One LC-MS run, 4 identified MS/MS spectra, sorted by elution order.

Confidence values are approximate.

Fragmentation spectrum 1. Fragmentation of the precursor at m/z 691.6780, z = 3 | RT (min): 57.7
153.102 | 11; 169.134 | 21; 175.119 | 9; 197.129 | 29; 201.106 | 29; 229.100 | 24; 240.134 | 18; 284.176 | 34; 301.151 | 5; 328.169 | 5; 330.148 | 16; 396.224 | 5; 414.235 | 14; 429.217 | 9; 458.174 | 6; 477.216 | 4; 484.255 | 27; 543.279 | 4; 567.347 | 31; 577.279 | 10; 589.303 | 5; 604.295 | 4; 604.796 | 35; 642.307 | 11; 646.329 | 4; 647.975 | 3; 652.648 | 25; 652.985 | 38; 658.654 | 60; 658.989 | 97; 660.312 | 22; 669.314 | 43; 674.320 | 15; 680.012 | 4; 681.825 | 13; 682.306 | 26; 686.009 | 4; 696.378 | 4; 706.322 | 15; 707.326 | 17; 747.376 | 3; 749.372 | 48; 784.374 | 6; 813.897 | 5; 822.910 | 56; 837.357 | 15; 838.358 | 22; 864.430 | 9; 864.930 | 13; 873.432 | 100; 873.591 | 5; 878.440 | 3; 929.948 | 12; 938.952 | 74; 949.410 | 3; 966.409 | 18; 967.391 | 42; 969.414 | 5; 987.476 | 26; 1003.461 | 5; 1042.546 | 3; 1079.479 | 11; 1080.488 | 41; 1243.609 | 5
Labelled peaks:
  175.119 y(1)
  567.347 y(4)
  284.176 y(4)++
  484.255 y(8)++
  642.307 y(11)++
  749.372 y(13)++
  822.910 y(14)++
  873.432 y(15)++
  938.952 y(16)++
  987.476 y(17)++
  658.654 y(17)+++
  197.129 b(2)
  328.169 b(3)
  429.217 b(4)
  813.897 y(14)-H2O++
  864.430 y(15)-H2O++
  929.948 y(16)-H2O++
  169.134 a(2)
  201.106 int. PM-CO
  229.100 int. PM
  330.148 int. PMT
  477.216 int. PMTF
  658.989 y(17)+++ M+1
  864.930 y(15)-H2O++ M+1
Proposed sequence: VPMTFITNSN[+0.9840]GEVDHRVR - 0.90; VPMTFITN[+0.9840]SNGEVDHRVR - 0.10
These differ only in where the modification sits.
Monoisotopic mass: 2072.0109 Da
Error: +0.6 ppm
Explained intensity: 58%
Bonds covered: 9 of 17
Precursor neutral mass: 2072.012 Da
Order taken from the database: I6-T7, N8-N10, G11-D14, H15-V17

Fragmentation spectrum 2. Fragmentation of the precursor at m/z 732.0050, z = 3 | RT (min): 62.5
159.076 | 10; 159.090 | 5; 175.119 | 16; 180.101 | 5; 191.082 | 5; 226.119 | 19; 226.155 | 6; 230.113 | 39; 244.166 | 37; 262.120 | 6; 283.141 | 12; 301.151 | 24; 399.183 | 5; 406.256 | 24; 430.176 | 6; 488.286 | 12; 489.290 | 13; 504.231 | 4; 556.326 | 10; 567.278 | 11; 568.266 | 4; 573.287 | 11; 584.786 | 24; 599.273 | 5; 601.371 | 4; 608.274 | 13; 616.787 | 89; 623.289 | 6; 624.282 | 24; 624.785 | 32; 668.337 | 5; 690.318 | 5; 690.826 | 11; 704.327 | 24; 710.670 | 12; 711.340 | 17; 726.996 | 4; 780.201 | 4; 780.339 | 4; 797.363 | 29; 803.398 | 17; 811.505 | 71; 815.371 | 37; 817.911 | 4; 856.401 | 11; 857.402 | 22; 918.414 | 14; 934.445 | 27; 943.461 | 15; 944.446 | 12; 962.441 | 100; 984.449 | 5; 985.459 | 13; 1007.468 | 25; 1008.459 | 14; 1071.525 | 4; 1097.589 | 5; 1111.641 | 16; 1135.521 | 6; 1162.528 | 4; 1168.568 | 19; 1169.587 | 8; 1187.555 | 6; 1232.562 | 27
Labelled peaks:
  175.119 y(1)
  573.287 y(4)
  704.327 y(5)
  803.398 y(6)
  1007.468 y(8)
  504.231 y(8)++
  1135.521 y(9)
  568.266 y(9)++
  1232.562 y(10)
  616.787 y(10)++
  690.318 y(11)++
  815.371 b(7)
  962.441 b(8)
  1187.555 b(10)
  943.461 y(8)-CH4SO
  1168.568 y(10)-CH4SO
  584.786 y(10)-CH4SO++
  608.274 y(10)-NH3++
  797.363 b(7)-H2O
  399.183 b(7)-H2O++
  944.446 b(8)-H2O
  934.445 a(8)
  710.670 p-CH4SO+++
  283.141 int. PQG
  430.176 int. PQGM[+15.9949]
Proposed sequence: RAEMEPTFPQGM[+15.9949]VMFNHR - 0.90
Monoisotopic mass: 2192.9918 Da
Error: +0.6 ppm
Explained intensity: 50%
Bonds covered: 8 of 17
Precursor neutral mass: 2192.993 Da
Order taken from the database: R1-T7, G11-M12, F15-H17

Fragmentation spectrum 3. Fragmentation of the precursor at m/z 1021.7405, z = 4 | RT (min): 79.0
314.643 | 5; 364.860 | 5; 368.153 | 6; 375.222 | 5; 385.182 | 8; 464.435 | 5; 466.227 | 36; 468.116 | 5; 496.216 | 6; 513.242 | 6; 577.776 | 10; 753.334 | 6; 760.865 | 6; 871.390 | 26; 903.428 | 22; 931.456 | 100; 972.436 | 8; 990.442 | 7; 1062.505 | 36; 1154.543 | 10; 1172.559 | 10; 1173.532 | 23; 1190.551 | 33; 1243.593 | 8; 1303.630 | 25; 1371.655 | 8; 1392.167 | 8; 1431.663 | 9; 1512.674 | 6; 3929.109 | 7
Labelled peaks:
  375.222 y(3)
  931.456 y(8)
  466.227 y(8)++
  1062.505 y(9)
  1190.551 y(10)
  1303.630 y(11)
  496.216 b(4)
  871.390 b(7)
  972.436 b(8)
  1172.559 b(10)
  1243.593 b(11)
  1371.655 b(12)
  1173.532 y(10)-NH3
  1154.543 b(10)-H2O
  577.776 b(10)-H2O++
  385.182 int. QQQ
  513.242 int. QQQQ
Proposed sequence: TQHEEFVTSLAQQQQQQQQQQQQLQMPQMEAEVK with an M+1 precursor - 0.85; none of these - 0.15
Monoisotopic mass: 4081.9222 Da
Explained intensity: 79%
Bonds covered: 11 of 33
Precursor neutral mass: 4082.933 Da (M+1 peak)
Order taken from the database: T1-E4, E5-V7, S9-L10, P27-A31, E32-K34

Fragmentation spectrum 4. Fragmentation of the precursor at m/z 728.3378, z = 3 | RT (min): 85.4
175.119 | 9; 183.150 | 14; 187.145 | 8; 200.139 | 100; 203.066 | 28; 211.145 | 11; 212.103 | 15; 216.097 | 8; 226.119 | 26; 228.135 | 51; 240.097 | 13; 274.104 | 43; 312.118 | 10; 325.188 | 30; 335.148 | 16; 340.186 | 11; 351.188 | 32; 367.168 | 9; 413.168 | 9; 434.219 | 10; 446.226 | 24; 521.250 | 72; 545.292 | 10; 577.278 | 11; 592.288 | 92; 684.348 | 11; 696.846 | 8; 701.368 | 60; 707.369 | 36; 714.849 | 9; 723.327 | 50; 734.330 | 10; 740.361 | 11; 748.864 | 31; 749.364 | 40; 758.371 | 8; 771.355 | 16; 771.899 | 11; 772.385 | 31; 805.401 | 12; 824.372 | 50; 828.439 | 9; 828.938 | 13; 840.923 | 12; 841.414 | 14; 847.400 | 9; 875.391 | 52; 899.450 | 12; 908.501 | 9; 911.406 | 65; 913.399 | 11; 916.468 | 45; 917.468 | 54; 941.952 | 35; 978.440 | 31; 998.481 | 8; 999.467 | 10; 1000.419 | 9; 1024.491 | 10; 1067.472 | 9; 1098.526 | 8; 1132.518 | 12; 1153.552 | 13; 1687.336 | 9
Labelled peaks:
  175.119 y(1)
  335.148 y(2)
  434.219 y(3)
  521.250 y(4)
  592.288 y(5)
  723.327 y(6)
  824.372 y(7)
  911.406 y(8)
  1024.491 y(9)
  228.135 b(2)
  325.188 b(3)
  998.481 b(9)
  200.139 a(2)
  340.186 int. PIE
Proposed sequence: NLPIENTTDC[+57.0215]LSTMASVC[+57.0215]R with an M+1 precursor - 0.90
Monoisotopic mass: 2180.9864 Da
Explained intensity: 38%
Bonds covered: 12 of 18
Precursor neutral mass: 2181.992 Da (M+1 peak)
Order taken from the database: N1-L2, I4-D9

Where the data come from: The origin of the sample is Homo sapiens. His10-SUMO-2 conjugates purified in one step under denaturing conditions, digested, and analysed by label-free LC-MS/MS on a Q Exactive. Sample details: strain: U2OS; extract: His10-SUMO-2 conjugate purification (denaturing). Peptides were produced with trypsin as the protease. The fragmentation method was HCD.